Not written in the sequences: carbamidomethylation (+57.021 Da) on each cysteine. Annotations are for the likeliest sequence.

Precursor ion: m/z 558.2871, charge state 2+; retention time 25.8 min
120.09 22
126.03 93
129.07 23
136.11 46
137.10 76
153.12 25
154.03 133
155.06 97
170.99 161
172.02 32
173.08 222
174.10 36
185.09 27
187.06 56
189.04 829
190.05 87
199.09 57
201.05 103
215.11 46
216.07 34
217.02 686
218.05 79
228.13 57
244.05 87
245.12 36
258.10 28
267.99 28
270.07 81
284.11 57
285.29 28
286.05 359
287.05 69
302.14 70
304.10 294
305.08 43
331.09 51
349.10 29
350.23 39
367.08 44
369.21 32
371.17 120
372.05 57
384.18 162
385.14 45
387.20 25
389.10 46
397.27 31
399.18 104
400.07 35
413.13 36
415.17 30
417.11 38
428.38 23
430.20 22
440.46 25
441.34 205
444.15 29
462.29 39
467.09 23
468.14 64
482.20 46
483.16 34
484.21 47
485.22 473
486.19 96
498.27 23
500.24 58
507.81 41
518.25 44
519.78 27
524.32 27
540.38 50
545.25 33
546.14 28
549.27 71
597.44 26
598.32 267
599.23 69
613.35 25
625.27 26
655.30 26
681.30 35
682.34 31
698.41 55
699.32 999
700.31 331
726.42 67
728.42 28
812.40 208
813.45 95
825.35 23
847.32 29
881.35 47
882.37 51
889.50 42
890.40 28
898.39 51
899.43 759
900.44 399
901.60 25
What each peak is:
- y1-H2O, 137.10
- y1, 155.06
- a2, 189.04
- b2-H2O, 199.09
- b2, 217.02
- y2, 270.07
- b3-H2O, 286.05
- b3, 304.10
- y3-NH3, 367.08
- y3, 384.18
- y3 iso1, 385.14
- a4, 389.10
- b4-H2O, 399.18
- b4-H2O iso1, 400.07
- b4, 417.11
- y8-H2O++, 441.34
- y4-NH3, 468.14
- y4, 485.22
- y4 iso1, 486.19
- b5-H2O, 500.24
- b5, 518.25
- y5, 598.32
- y5 iso1, 599.23
- b6-H2O, 613.35
- y6-H2O, 681.30
- y6, 699.32
- y6 iso1, 700.31
- y7, 812.40
- y7 iso1, 813.45
- y8-NH3, 882.37
- y8, 899.43
- y8 iso1, 900.44
Peptide call: SESITITNDK(+8)
How sure: confident, 99%
Mods: a heavy SILAC label on K10
Formula: C39[13C]6H78N10[15N]2O20
Precursor error: -0.1 ppm
Explained intensity: 69%
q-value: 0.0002
Taxon: Saccharomyces cerevisiae
Precursor neutral mass: 1114.560 Da

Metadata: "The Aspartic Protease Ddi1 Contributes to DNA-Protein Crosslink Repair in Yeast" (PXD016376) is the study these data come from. The biological material was derived from Saccharomyces cerevisiae. Proteolysis was carried out with trypsin. Instrument and fragmentation method: Orbitrap Fusion, HCD. Expect fragment mass errors of up to 0.5 m/z.